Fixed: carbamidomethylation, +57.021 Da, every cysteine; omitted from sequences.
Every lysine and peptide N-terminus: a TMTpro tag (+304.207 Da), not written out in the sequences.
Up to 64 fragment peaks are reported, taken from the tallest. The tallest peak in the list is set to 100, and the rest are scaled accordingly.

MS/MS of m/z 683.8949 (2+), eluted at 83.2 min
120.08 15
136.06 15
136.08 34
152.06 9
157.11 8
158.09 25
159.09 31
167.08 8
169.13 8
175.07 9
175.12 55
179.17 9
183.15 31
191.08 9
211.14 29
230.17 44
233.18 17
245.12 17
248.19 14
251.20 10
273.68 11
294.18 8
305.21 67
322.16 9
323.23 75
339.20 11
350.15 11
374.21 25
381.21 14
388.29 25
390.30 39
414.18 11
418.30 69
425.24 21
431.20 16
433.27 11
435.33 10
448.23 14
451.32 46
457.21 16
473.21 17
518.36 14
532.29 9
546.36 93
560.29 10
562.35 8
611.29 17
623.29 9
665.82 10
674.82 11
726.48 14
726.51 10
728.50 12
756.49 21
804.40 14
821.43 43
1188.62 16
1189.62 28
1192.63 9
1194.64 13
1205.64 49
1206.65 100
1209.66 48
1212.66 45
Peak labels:
m/z 175.12: y1 +R
m/z 448.23: y3 +WS
m/z 611.29: y4 +Y
m/z 821.43: y6 +PI
m/z 418.30: b1 +L
m/z 546.36: b2 +Q
m/z 756.49: b4 +PI
m/z 157.11: y1-H2O
m/z 158.09: y1-NH3
m/z 245.12: y2-NH3
m/z 431.20: y3-NH3
m/z 804.40: y6-NH3
m/z 390.30: a1
m/z 518.36: a2
m/z 728.50: a4
m/z 339.20: int(QPI)
m/z 374.21: int(PIY)
m/z 560.29: int(PIYW)
m/z 136.08: Imm-Y
m/z 159.09: Imm-W
m/z 305.21: cleaved tag
Peptide: LQPIYWSR
Certainty: 0.95
Formula: C59[13C]7H100N14[15N]2O15
Theoretical neutral mass: 1365.7730 Da
Mass error: +1.7 ppm
Backbone bonds with an ion: 5 of 7
Protein: Transcription factor ETV6 (Etv6, P97360)
Position in protein: 57-64
Protein's organism: Mus musculus
Observed mass: 1365.775 Da

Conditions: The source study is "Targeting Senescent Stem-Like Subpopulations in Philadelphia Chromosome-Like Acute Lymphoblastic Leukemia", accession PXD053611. Taxon: Mus musculus. Sample details: run type: fraction series; material: leukemia cells from xenograft; health: CRLF2-rearranged Ph-like B-cell acute lymphoblastic leukemia; treatment: ruxolitinib in vivo; extract: TiO2 phosphopeptide enrichment; mixed channels: ruxolitinib 0, 3, 7, 28, 56 days in two xenograft models; fraction: 18. Proteins were proteolysed with trypsin. The instrument was Q Exactive HF, and the fragmentation method was HCD.